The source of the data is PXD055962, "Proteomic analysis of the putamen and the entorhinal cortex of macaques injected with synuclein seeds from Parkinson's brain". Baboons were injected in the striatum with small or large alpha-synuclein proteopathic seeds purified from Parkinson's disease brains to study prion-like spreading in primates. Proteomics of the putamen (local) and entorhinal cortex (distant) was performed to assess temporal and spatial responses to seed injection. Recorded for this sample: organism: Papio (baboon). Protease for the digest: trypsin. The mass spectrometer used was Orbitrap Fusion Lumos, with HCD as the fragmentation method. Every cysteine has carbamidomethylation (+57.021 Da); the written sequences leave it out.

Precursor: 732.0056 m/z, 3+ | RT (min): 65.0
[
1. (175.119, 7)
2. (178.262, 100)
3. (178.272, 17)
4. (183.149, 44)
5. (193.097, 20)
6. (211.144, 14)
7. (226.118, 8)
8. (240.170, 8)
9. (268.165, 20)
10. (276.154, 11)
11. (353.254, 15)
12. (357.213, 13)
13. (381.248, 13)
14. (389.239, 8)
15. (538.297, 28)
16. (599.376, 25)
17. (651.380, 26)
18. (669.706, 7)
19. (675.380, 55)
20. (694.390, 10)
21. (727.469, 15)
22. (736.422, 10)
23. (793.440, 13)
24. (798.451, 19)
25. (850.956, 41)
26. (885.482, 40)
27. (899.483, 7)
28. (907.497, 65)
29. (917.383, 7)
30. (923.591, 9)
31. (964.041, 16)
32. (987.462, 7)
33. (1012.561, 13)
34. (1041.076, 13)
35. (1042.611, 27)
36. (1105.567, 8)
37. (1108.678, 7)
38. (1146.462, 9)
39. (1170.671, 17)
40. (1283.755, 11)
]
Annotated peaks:
- y(1) +R, 175.119
- y(4) +SLY, 538.297
- y(5) +L, 651.380
- y(6) +F, 798.451
- y(7) +S, 885.482
- y(9) +GY, 1105.567
- y(18)²⁺, 987.462
- b(12), 1146.462
- a(2), 193.097
Top hit: GYGICHGTAGN[+0.9840]GYSFLSLYR
Assignment confidence: highly likely
Elemental formula: C98H140N26O30S | Protein match: LanC-like protein 2 (LANCL2, A0A096NW13) | Order not fixed by the main ion series: G1-Y2, G3-N11, S17-Y19